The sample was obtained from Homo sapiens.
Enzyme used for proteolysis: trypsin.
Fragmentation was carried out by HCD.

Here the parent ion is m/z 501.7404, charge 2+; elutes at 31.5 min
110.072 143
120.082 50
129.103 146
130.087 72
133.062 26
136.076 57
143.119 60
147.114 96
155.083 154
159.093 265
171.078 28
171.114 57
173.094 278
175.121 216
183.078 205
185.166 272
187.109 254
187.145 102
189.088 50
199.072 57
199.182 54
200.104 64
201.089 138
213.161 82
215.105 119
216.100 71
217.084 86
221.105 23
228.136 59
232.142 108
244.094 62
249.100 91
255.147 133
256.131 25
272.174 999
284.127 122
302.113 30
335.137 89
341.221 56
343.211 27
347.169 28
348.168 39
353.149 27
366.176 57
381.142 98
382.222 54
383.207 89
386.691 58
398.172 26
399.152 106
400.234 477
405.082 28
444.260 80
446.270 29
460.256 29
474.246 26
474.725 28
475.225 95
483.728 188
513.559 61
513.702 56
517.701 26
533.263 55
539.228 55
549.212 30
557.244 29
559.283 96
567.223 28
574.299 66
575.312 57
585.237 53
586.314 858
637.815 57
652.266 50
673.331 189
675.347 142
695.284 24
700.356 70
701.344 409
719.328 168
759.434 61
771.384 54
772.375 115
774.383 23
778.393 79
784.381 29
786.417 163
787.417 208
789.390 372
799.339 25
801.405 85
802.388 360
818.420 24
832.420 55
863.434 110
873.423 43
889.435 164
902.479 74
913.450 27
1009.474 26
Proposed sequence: EATN(+0.98)WQPR (99%)
Modified residues: deamidation on N4
Cleavages seen: 7 of 7
Taxon: Homo sapiens
Fragment ions: 272.174: y2, 586.314: y4, 400.234: y3, 701.344: y5, 802.388: y6, 173.094: a2, 159.093: imm. W, 175.121: y1, 183.078: b2-H2O, 201.089: b2, 255.147: y2-NH3, 284.127: b3-H2O, 399.152: b4-H2O, 383.207: y3-NH3, 217.084: int TN(+0.98), 199.072: int TN(+0.98)-H2O, 382.222: y3-H2O, 585.237: b5-H2O, 189.088: int TN(+0.98)-CO, 873.423: y7, 784.381: y6-H2O